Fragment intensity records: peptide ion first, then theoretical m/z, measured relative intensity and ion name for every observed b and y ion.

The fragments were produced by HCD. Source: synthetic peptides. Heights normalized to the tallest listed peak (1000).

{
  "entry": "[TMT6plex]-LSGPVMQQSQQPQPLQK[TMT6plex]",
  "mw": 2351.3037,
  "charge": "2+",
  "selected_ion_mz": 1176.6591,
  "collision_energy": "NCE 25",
  "mz": [343.254,376.276,430.286,487.308,504.334,683.429,714.471,814.469,939.582,942.528,1067.641,1070.587,1282.732,1285.677,1413.736,1538.849,1638.847],
  "intensity": [210,420,160,130,200,200,760,160,1000,140,110,130,100,130,300,60,110],
  "assignment": ["b1","y1","b2","b3","y2","b5","y4","b6","y6","b7","y7","b8","y9","b10","b11","y11","b13"]
}

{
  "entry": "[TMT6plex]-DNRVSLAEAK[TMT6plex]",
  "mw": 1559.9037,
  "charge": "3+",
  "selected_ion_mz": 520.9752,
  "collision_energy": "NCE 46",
  "mz": [224.160,308.174,345.197,357.708,376.276,401.224,447.313,457.766,459.240,493.285,551.843,557.806,576.355,593.325,608.864,615.341,647.393,714.410,760.477,801.442,847.509,914.526,946.577,985.563,1114.605,1185.642],
  "intensity": [20,455,980,51,758,313,1000,141,303,182,20,313,505,71,364,91,616,30,131,61,192,51,81,61,91,20],
  "assignment": ["y2(2+)","b3(2+)","b1","b4(2+)","y1","b5(2+)","y2","b6(2+)","b2","b7(2+)","y8(2+)","b8(2+)","y3","b9(2+)","y9(2+)","b3","y4","b4","y5","b5","y6","b6","y7","b7","b8","b9"]
}

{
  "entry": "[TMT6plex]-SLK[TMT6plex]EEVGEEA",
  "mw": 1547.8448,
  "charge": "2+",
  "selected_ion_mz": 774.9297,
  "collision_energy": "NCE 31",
  "mz": [219.098,317.202,405.162,430.286,504.230,523.318,572.853,601.363,665.885,730.406,787.544,916.587,1045.629,1119.573,1144.698,1201.719,1232.657,1330.762],
  "intensity": [30,80,10,40,20,670,560,230,870,1000,20,20,40,40,20,10,40,20],
  "assignment": ["y2","b1","y4","b2","y5","b5(2+)","b6(2+)","b7(2+)","b8(2+)","b9(2+)","b3","b4","b5","y8","b6","b7","y9","b8"]
}

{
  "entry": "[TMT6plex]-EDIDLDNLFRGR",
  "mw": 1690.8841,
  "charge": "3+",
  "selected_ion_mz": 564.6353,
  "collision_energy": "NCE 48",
  "mz": [175.119,194.624,232.140,268.159,324.701,359.213,381.722,388.242,439.236,474.240,495.778,535.310,553.291,587.324,609.833,648.394,702.351,762.437,815.435,930.462,1044.505],
  "intensity": [240,20,290,30,80,220,470,20,40,1000,140,40,20,170,30,10,560,20,30,90,20],
  "assignment": ["y1","y3(2+)","y2","y4(2+)","y5(2+)","b1","y6(2+)","y3","y7(2+)","b2","y8(2+)","y4","y9(2+)","b3","y10(2+)","y5","b4","y6","b5","b6","b7"]
}

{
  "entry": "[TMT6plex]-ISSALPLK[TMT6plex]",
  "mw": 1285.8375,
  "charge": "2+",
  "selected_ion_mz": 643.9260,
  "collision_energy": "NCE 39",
  "mz": [343.254,376.276,429.287,430.286,489.360,517.318,586.413,588.355,699.497,701.440,770.534,857.566,911.576,944.598],
  "intensity": [330,350,40,180,40,150,1000,500,170,640,60,70,50,230],
  "assignment": ["b1","y1","y6(2+)","b2","y2","b3","y3","b4","y4","b5","y5","y6","b7","y7"]
}

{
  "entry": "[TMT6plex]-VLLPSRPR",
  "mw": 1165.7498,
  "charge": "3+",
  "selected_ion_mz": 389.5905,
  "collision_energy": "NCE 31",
  "mz": [175.119,214.640,272.172,306.682,329.239,363.224,419.767,428.273,442.323,448.300,496.826,515.305,555.407,612.358,725.442,739.492,838.526],
  "intensity": [440,10,200,260,430,90,150,20,1000,70,50,50,370,380,70,10,70],
  "assignment": ["y1","y3(2+)","y2","y5(2+)","b1","y6(2+)","y7(2+)","y3","b2","b6(2+)","b7(2+)","y4","b3","y5","y6","b5","y7"]
}

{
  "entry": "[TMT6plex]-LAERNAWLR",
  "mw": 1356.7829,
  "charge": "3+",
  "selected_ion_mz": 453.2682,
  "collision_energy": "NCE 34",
  "mz": [175.119,237.645,288.203,343.254,350.221,407.243,408.235,414.291,442.761,474.282,508.275,535.801,543.334,545.319,592.343,659.362],
  "intensity": [510,10,130,120,250,90,560,220,50,180,20,100,220,1000,90,40],
  "assignment": ["y1","y3(2+)","y2","b1","b4(2+)","b5(2+)","y6(2+)","b2","b6(2+)","y3","y8(2+)","b7(2+)","b3","y4","b8(2+)","y5"]
}